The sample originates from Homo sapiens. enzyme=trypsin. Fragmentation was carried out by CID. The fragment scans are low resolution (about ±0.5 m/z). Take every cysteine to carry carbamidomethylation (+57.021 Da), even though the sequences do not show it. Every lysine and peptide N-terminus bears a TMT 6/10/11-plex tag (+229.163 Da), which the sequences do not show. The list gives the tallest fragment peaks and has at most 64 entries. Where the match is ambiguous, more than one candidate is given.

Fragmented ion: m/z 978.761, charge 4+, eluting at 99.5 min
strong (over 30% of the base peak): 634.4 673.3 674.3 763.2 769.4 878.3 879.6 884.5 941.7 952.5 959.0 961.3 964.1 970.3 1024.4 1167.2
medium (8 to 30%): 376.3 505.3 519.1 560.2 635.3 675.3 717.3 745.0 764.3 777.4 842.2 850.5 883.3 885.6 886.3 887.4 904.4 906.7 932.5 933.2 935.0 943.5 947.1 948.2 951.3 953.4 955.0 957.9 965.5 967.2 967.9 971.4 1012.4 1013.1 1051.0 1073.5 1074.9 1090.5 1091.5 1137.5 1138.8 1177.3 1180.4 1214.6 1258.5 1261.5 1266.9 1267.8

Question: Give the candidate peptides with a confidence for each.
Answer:
- CGLLPISPEALSLGEVAYHDYHGILVDEEEK (0.99)

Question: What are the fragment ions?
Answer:
673.3	b4
970.3	b7
878.3	y5
884.5	b15²⁺
674.3	b4+i
763.2	y4
634.4	y3
941.7	b24³⁺
952.5	b7-H2O
1024.4	y15²⁺
883.3	b6
505.3	y2
1267.8	b10
1090.5	y7
376.3	y1
560.2	b3
1266.9	y20²⁺
764.3	y4+i
1091.5	y7+i
971.4	b7+i
953.4	b7-H2O+i
1073.5	y16²⁺ or y7-NH3
635.3	y3+i

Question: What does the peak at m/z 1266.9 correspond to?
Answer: You are looking at y20²⁺ at m/z 1266.9, which corresponds to the last 20 residues (SLGEVAYHDYHGILVDEEEK), charge 2+.

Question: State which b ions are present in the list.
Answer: b3, b4, b6, b7, b10, b15 and b24.